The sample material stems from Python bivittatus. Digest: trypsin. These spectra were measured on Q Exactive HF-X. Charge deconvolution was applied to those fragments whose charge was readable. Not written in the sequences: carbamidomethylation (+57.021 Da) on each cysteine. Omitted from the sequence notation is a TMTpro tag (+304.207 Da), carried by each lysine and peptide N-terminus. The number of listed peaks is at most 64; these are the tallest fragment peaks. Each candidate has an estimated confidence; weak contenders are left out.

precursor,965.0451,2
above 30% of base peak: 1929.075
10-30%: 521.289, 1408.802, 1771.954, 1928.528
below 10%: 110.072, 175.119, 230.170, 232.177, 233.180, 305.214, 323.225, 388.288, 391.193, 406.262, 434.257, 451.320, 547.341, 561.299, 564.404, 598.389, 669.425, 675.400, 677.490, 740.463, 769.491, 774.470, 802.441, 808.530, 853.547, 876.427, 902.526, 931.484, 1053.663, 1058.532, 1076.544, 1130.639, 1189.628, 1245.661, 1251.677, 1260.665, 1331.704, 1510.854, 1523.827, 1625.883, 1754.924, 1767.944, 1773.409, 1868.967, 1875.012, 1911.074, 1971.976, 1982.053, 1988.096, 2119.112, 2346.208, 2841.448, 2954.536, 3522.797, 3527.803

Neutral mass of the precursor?
Take the m/z, subtract 1.00728, multiply what remains by 2, and you get 1928.076 Da.

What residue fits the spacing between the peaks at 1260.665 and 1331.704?
They sit 71.039 apart, and that matches alanine (A) (residue mass 71.037).

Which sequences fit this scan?
TDPEESILAAFK
Assignment confidence: 99%

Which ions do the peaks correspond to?
cleaved tag at 305.214; b1 at 406.262; y1 at 451.320; b2 at 521.289; y2 at 598.389; y3 at 669.425; y4 at 740.463; y5 at 853.547; b5 at 876.427; y7 at 1053.663; b7-H2O at 1058.532; b7 at 1076.544; b8 at 1189.628; b9 at 1260.665; b10 at 1331.704; y10 at 1408.802; y11 at 1523.827; precursor at 1929.075

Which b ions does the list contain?
b1, b2, b5, b7, b8, b9 and b10.

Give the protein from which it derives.
Myosin regulatory light chain 2, atrial isoform (MYL7, A0A9F2N141), residues 100 to 111.

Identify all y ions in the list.
y1, y2, y3, y4, y5, y7, y10 and y11.

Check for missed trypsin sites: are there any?
Zero.